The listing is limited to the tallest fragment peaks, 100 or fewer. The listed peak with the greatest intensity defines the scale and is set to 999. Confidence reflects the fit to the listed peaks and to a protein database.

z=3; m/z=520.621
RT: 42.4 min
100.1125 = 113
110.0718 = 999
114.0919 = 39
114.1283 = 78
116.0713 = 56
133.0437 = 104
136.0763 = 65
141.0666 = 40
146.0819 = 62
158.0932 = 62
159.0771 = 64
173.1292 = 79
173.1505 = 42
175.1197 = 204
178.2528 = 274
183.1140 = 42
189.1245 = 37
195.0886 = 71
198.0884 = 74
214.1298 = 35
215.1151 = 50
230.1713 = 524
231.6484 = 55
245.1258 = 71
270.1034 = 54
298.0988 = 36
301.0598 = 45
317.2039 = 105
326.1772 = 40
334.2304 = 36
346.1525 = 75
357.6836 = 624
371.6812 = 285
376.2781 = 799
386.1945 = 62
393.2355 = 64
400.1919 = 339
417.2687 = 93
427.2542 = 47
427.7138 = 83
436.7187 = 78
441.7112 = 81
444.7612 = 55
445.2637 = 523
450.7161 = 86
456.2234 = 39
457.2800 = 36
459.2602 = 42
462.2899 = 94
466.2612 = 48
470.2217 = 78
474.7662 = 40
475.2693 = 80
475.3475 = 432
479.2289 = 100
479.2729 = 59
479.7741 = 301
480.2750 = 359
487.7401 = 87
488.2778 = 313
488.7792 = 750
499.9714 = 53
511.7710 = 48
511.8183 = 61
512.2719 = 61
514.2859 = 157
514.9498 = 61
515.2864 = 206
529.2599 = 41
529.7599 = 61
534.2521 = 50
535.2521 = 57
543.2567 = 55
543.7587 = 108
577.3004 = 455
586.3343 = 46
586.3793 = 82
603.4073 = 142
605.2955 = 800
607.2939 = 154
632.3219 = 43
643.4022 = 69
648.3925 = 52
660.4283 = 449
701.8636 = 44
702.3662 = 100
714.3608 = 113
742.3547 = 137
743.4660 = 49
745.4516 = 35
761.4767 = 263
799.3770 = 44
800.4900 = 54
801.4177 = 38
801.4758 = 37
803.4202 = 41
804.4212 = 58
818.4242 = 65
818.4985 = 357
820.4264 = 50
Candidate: [+229.1629]-SQC[+57.0215]HGTGQVK[+229.1629] - near certain
Share of listed intensity explained: 56%
Bonds covered: 9 of 9
Species: Desulfitobacterium hafniense
Neutral mass: 1558.841 Da
Cleavage: one end was not made by the enzyme
Order not shown by the fragments: none
What each peak is:
110.0718 H immonium
605.2955 b3
376.2781 y1
230.1713 cleaved tag
445.2637 b2
577.3004 a3
660.4283 y4
475.3475 y2
818.4985 y6
400.1919 b5^2
371.6812 b4^2
761.4767 y5
603.4073 y3
742.3547 b4
714.3608 a4
317.2039 b1
133.0437 C(cam) immonium
479.2289 b7^2
417.2687 a2
450.7161 b6^2
586.3793 y3-NH3
441.7112 b6-H2O^2
470.2217 b7-H2O^2
195.0886 internal-HG
643.4022 y4-NH3
159.0771 internal-GT
514.9498 p-NH3^3
543.2567 b8^2
800.4900 y6-H2O
270.1034 internal-C[+57.0215]H-CO
534.2521 b8-H2O^2
743.4660 y5-H2O
427.2542 b2-H2O
799.3770 b5
141.0666 internal-GT-H2O
801.4758 y6-NH3
298.0988 internal-C[+57.0215]H

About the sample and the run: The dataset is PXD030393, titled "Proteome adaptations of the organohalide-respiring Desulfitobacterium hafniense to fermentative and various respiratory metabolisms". The sample was taken from Desulfitobacterium hafniense DCB-2. Recorded for this sample: strain: DCB-2; material: cells; extract: OFF-Gel peptide fraction; fraction: 12. Digestion of the proteins employed trypsin. Fragmentation was carried out by HCD, with Orbitrap Fusion Lumos as the instrument.